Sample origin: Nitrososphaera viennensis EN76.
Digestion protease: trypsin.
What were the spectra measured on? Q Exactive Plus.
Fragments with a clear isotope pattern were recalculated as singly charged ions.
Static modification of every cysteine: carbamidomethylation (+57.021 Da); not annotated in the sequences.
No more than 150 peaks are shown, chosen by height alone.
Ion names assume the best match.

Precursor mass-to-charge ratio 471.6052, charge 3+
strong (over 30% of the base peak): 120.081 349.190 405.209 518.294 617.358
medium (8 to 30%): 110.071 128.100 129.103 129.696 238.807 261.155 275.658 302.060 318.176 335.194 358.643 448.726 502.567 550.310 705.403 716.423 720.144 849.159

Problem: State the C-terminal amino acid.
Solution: K = lysine.

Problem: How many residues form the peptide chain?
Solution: Residue count: 14.

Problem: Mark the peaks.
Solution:
imm(H): 110.071
imm(F): 120.081
y1-H2O: 129.103
y3: 261.155
b5++: 275.658
y4: 318.176
b6++: 349.190
y5: 405.209
y6: 518.294
b5: 550.310
y7: 617.358
y8: 716.423

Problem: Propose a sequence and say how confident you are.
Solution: KGIHNFVVISGGGK
Probability: 0.99

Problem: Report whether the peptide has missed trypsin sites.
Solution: No cut occurred after K1, so the count is 1.

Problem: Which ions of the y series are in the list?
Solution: y3, y4, y5, y6, y7 and y8.